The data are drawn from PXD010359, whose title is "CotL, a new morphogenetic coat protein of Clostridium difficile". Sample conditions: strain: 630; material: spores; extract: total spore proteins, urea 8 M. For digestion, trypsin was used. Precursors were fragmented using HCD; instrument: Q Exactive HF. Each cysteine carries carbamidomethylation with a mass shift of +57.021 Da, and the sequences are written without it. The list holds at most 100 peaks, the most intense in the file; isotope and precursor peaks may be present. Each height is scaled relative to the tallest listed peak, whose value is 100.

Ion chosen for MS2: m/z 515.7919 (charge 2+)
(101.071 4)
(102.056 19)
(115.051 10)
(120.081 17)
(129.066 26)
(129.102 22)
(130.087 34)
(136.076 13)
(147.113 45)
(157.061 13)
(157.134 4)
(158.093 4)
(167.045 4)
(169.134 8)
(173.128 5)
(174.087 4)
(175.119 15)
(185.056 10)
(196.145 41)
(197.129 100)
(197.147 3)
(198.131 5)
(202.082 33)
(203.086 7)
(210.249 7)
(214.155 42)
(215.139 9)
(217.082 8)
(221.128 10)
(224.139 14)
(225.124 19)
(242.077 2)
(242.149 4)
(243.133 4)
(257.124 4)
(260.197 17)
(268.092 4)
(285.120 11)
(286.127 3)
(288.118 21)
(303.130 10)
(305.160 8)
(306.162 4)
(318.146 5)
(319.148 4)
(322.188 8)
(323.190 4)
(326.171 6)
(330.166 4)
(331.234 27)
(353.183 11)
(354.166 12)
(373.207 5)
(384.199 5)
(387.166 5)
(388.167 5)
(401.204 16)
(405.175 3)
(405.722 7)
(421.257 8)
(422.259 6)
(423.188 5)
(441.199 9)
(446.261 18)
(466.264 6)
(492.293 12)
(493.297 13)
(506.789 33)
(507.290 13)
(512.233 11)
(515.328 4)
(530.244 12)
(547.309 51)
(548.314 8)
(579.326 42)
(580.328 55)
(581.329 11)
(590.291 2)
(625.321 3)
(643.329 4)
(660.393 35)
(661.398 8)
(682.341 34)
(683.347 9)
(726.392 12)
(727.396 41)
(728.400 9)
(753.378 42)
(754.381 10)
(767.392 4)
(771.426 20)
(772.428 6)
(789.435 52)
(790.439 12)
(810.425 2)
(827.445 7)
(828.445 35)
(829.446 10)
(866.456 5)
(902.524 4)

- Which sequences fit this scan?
  QIELTDAIK, probability 99%

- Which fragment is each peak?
  101.07: a1, 102.06: immonium E, 129.10: y1-H2O, 130.09: y1-NH3, 147.11: y1, 214.16: a2, 224.14: b2-H2O, 225.12: b2-NH3, 242.15: b2, 260.20: y2, 288.12: int(TDA), 322.19: y6-NH3(2+), 330.17: int(LTD), 331.23: y3, 353.18: b3-H2O, 354.17: b3-NH3, 401.20: int(LTDA), 446.26: y4, 466.26: b4-H2O, 506.79: precursor-H2O(2+), 507.29: precursor-H2O(2+) 13C, 547.31: y5, 548.31: y5 13C, 660.39: y6, 661.40: y6 13C, 682.34: b6-H2O, 683.35: b6-H2O 13C, 753.38: b7-H2O, 754.38: b7-H2O 13C, 771.43: y7-H2O, 772.43: y7-H2O 13C, 789.44: y7, 790.44: y7 13C, 866.46: b8-H2O, 902.52: y8
Probable co-eluting peptide: SNTFSAVFR/2 at m/z 514.76, with 175.12: y1, 202.08: b2, 303.13: b3, 421.26: y3, 492.29: y4, 579.33: y5, 726.39: y6, 827.45: y7